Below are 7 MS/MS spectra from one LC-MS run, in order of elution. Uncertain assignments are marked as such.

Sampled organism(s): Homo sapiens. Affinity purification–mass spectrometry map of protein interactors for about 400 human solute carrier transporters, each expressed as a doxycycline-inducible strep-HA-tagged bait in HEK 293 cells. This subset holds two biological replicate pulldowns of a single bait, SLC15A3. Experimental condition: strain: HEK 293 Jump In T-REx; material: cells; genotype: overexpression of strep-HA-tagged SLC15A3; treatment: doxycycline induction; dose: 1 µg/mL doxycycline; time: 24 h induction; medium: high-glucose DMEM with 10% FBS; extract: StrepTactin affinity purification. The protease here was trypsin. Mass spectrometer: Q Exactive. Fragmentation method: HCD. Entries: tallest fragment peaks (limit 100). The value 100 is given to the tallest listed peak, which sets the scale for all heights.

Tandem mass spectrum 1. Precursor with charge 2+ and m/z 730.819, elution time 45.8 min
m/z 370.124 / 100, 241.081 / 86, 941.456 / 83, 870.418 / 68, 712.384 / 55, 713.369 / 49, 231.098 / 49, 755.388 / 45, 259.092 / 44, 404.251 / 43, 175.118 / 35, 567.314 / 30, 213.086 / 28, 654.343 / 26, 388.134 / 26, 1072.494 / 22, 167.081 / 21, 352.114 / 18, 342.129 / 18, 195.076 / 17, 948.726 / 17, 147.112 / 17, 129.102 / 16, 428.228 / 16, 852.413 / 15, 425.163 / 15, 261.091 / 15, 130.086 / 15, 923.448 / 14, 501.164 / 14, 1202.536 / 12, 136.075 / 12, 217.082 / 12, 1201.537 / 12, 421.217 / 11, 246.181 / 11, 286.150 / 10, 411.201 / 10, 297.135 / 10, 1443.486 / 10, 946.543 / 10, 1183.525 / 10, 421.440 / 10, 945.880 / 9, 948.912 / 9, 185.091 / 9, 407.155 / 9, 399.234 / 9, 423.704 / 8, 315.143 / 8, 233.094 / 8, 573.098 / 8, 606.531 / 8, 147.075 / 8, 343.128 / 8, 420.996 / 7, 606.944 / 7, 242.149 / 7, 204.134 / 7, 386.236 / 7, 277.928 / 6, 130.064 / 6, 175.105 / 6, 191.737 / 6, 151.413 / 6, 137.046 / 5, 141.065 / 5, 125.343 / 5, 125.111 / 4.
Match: EEEMADTSYGTVK isolated at M+1
How sure: 0.99
Modified residues: none | Taxon: Homo sapiens
Peaks accounted for:
ion	m/z
y1 +K	147.112
y2 +V	246.181
y4 +GT	404.251
y5 +Y	567.314
y6 +S	654.343
y7 +T	755.388
y8 +D	870.418
y9 +A	941.456
y10 +M	1072.494
y11 +E	1201.537
b2 +EE	259.092
b3 +E	388.134
y1-H2O	129.102
y1-NH3	130.086
y4-H2O	386.236
y8-H2O	852.413
y9-H2O	923.448
y11-H2O	1183.525
b2-H2O	241.081
b3-H2O	370.124
b4-H2O	501.164
a2	231.098
int. DT	217.082
int. EM-CO	233.094
int. EM	261.091
imm. Y	136.075
y11 iso1	1202.536

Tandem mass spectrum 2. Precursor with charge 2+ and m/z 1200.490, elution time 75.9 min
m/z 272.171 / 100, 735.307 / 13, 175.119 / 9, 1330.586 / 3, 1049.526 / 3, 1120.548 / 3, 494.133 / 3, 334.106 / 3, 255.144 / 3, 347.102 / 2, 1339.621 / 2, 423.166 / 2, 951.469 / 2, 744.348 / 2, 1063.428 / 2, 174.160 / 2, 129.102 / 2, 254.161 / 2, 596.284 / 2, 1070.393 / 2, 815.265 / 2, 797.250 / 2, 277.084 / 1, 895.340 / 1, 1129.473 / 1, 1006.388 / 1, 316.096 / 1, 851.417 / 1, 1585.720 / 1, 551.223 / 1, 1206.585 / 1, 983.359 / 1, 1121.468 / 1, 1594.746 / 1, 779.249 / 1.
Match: SSFC(cam)GEM(ox)PASPLGPAC(cam)PSAGC(triox)PR
How sure: 0.40
Peaks accounted for:
ion	m/z
y1 +R	175.119
y2 +P	272.171
y3 +C(triox)	423.166
y5 +AG	551.223
y7 +PS	735.307
y8 +C(cam)	895.340
y10 +PA	1063.428
y13 +PLG	1330.586
y16 +PAS	1585.720
b7	815.265
b9 +PA	983.359
b10 +S	1070.393
y2-H2O	254.161
y2-NH3	255.144
b7-H2O	797.250
b10-CH4SO	1006.388
int. EM(ox)	277.084
int. GEM(ox)-H2O	316.096
int. GEM(ox)	334.106
int. C(cam)GE	347.102
int. C(cam)GEM(ox)	494.133
int. PLGPAC(cam)	596.284

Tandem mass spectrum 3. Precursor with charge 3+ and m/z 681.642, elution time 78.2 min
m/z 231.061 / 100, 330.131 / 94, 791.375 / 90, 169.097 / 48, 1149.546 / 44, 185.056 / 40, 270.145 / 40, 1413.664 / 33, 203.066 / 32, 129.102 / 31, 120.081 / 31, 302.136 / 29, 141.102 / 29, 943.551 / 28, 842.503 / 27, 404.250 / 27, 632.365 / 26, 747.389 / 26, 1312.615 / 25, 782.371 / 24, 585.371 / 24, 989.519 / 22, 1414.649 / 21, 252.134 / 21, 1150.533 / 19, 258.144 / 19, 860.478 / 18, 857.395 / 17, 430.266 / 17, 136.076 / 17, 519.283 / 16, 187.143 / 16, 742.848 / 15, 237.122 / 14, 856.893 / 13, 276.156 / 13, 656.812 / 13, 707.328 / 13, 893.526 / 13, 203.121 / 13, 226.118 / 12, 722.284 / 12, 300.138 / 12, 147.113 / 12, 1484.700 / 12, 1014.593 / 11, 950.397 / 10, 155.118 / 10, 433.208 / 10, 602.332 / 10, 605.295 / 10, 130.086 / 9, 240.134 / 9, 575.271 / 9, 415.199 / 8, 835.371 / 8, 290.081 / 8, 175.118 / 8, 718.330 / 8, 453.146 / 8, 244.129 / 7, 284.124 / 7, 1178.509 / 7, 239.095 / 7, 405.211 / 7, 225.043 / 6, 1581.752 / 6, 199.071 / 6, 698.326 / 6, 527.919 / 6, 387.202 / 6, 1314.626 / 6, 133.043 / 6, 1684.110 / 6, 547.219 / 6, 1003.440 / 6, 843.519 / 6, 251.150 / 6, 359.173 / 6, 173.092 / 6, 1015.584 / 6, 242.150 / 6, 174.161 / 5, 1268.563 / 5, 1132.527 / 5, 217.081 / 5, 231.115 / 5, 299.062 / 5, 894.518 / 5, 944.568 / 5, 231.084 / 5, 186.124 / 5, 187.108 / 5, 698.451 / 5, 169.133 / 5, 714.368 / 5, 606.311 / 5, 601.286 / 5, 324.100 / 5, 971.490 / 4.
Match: DDVMPATYC(cam)EIDLDKEK isolated at M+1
How sure: 0.99
Modified residues: carbamidomethylation on C9 | Taxon: Homo sapiens
Peaks accounted for:
ion	m/z
y1 +K	147.113
y2 +E	276.156
y3 +K	404.250
y4 +D	519.283
y5 +L	632.365
y6 +D	747.389
y7 +I	860.478
y8 +E	989.519
y9 +C(cam)	1149.546
y9^2	575.271
y10 +Y	1312.615
y10^2	656.812
y11 +T	1413.664
y11^2	707.328
y12 +A	1484.700
y12^2	742.848
y13 +P	1581.752
y13^2	791.375
y14^2 +M	856.893
b2 +DD	231.061
b3 +V	330.131
y1-H2O	129.102
y1-NH3	130.086
y2-H2O	258.144
y8-H2O	971.490
y9-NH3	1132.527
y11-H2O^2	698.326
y13-H2O^2	782.371
a2	203.066
a3	302.136
int. PA-CO	141.102
int. PA	169.097
int. AT	173.092
int. VM-CO	203.121
int. VM	231.115
int. DK	244.129
int. PAT-H2O	252.134
int. PAT	270.145
int. C(cam)E	290.081
int. MPA	300.138
int. YC(cam)	324.100
int. PATY	433.208
int. YC(cam)E	453.146
int. PATYC(cam)E	722.284
imm. C(cam)	133.043
imm. Y	136.076
y14^2 iso1	857.395

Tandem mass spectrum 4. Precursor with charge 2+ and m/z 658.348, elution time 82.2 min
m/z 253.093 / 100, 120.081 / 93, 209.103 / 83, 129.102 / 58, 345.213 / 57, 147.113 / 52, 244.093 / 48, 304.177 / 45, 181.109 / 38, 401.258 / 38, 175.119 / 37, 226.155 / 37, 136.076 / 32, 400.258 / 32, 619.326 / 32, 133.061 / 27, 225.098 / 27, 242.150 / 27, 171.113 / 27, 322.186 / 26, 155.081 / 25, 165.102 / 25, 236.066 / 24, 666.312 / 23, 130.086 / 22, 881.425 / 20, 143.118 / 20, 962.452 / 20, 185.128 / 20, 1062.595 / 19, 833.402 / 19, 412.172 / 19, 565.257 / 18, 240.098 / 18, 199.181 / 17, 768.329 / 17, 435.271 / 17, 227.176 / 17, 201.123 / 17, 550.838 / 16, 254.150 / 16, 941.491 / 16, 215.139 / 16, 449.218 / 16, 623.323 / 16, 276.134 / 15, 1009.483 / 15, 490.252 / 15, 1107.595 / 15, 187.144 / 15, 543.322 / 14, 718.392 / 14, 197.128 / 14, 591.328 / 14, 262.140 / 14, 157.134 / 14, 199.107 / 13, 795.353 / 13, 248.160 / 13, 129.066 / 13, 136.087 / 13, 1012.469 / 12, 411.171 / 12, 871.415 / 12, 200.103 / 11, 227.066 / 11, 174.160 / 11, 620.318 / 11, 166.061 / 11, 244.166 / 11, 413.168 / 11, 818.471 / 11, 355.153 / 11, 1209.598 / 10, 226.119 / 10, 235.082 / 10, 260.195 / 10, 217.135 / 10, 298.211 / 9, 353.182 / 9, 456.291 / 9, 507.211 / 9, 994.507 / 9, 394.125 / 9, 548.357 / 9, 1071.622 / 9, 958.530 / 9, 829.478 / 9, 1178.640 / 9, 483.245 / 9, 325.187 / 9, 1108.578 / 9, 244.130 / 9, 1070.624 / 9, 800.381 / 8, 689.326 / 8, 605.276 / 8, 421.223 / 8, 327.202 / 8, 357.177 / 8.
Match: HALIIYDDLS(fo)K
How sure: 0.90
Modified residues: formylation on S10 | Taxon: Homo sapiens
Peaks accounted for:
ion	m/z
y1 +K	147.113
y2 +S(fo)	262.140
y4 +DL	490.252
y5 +D	605.276
y7 +IY	881.425
y8 +I	994.507
y9 +L	1107.595
y10 +A	1178.640
b2 +HA	209.103
b3 +L	322.186
b4 +I	435.271
b5 +I	548.357
y1-H2O	129.102
y1-NH3	130.086
y2-H2O	244.130
b3-H2O	304.177
a2	181.109
int. ALI	298.211
int. YDD	394.125
int. IYDD	507.211
imm. Y	136.076

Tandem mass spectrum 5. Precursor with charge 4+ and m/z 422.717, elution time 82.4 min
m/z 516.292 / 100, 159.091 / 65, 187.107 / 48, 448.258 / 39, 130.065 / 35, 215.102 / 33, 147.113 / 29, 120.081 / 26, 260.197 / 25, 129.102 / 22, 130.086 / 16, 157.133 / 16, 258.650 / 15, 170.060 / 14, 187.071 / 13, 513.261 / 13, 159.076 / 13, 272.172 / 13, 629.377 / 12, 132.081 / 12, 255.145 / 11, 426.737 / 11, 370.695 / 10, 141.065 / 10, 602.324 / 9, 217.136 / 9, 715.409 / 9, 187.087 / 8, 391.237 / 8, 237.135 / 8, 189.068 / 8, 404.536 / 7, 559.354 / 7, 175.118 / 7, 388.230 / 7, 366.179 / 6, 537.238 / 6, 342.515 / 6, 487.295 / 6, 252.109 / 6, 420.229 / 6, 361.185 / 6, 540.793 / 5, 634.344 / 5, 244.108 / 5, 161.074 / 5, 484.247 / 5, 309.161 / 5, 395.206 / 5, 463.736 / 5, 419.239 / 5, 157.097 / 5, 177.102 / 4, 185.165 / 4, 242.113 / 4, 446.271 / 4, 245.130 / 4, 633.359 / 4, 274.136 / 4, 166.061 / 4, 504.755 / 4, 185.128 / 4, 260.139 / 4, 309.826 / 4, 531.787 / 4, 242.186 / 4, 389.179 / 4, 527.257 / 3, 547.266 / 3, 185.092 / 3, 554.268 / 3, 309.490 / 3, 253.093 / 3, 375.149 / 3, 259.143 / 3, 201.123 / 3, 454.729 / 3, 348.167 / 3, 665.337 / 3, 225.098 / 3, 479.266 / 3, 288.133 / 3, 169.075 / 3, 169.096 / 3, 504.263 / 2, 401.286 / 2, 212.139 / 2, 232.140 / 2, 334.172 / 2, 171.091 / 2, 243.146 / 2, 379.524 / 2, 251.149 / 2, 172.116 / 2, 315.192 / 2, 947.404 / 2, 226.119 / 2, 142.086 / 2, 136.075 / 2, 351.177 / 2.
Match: GEVHNKPSGFWGMIK isolated at M+1
How sure: 0.99
Modified residues: none | Taxon: Homo sapiens
Peaks accounted for:
ion	m/z
y1 +K	147.113
y2 +I	260.197
y3 +M	391.237
y4 +G	448.258
b2 +GE	187.071
b5 +VHN	537.238
b6 +K	665.337
b10^2	527.257
y1-H2O	129.102
y1-NH3	130.086
y2-H2O	242.186
y5-NH3^2	309.161
a2	159.076
int. PSG	242.113
int. EVH-H2O	348.167
int. VHN	351.177
int. EVH	366.179
int. WGM	375.149
int. PSGF	389.179
imm. F	120.081
imm. W	159.091

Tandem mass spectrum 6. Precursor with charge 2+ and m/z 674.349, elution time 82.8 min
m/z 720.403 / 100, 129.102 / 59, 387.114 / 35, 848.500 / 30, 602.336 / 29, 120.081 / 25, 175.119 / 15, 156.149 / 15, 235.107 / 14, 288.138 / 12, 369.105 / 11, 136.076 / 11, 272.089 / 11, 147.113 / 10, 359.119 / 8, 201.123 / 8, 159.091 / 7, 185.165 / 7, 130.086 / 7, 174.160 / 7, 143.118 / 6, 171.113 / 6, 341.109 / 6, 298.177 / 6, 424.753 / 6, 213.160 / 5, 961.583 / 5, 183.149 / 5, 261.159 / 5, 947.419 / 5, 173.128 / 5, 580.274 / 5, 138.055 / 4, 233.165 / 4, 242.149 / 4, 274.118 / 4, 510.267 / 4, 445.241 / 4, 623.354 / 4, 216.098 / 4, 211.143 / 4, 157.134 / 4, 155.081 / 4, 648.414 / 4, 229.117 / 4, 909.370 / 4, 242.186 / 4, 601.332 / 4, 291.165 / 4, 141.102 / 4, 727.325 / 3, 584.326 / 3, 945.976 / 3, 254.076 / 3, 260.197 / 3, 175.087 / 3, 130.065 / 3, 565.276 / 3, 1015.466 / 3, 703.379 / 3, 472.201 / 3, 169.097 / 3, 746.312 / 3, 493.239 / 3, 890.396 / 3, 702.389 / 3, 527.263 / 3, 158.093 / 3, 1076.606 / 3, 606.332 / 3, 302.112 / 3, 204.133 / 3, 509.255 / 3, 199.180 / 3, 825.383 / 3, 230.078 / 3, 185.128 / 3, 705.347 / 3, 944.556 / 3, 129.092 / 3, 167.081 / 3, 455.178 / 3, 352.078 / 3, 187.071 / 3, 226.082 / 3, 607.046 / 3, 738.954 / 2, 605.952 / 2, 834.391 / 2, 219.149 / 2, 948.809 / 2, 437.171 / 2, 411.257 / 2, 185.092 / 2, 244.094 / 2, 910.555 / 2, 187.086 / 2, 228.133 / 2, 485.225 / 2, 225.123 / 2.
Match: (fo)-ENDIKPLTSFR
How sure: 0.90
Modified residues: formylation on the N-terminus | Taxon: Homo sapiens
Peaks accounted for:
ion	m/z
y1 +R	175.119
y4 +TSF	510.267
y5 +L	623.354
y6 +P	720.403
y7 +K	848.500
y7^2	424.753
y8 +I	961.583
y9 +D	1076.606
b2 +(fo)-EN	272.089
b3 +D	387.114
y1-NH3	158.093
y4-NH3	493.239
y6-H2O	702.389
y6-NH3	703.379
y8-NH3	944.556
b2-H2O	254.076
b3-H2O	369.105
a2	244.094
a3	359.119
int. PL-CO	183.149
int. DI-CO	201.123
int. PL	211.143
int. DI	229.117
int. ND	230.078
int. SF	235.107
int. IK	242.186
imm. F	120.081

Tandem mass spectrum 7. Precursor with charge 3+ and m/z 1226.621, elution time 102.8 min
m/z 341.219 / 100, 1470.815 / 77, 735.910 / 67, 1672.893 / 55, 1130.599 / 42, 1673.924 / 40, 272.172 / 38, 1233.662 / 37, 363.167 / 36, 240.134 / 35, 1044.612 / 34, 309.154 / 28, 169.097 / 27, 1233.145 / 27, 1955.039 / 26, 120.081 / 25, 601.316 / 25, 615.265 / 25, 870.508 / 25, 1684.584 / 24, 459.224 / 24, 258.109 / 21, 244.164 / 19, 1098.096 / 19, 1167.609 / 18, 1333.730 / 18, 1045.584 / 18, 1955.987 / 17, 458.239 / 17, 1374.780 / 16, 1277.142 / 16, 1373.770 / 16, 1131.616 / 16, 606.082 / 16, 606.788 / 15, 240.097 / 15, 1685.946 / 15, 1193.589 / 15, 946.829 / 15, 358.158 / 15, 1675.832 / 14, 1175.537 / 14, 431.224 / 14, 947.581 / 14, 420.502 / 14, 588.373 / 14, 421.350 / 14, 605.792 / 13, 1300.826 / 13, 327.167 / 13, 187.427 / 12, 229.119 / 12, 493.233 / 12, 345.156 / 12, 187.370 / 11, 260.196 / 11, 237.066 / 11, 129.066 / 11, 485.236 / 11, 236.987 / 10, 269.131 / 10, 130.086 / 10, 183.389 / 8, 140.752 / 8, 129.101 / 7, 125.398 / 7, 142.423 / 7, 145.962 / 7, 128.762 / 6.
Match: QSFLFGTQNTSPSSPAAPAASSAPPMFKPIFTAPPK isolated at M+2
How sure: 0.50
Other candidates: QSFLFGTQN(deam)TSPSSPAAPAASSAPPMFKPIFTAPPK isolated at M+1, 0.05
A deamidated peptide is hard to tell from a heavier isotope of the unmodified one.
Peaks accounted for (top candidate):
ion	m/z
y2 +PK	244.164
y3 +P	341.219
y8	870.508
y12	1373.770
y13 +P	1470.815
y13^2	735.910
y19	1955.039
y25^2	1233.145
b3 +QSF	363.167
y1-H2O	129.101
y1-NH3	130.086
b3-H2O	345.156
b4-H2O	458.239
b4-NH3	459.224
int. PAA	240.134
int. SPAA	327.167
int. PAASSA	485.236
int. PPMFK	601.316
imm. F	120.081
y12 iso1	1374.780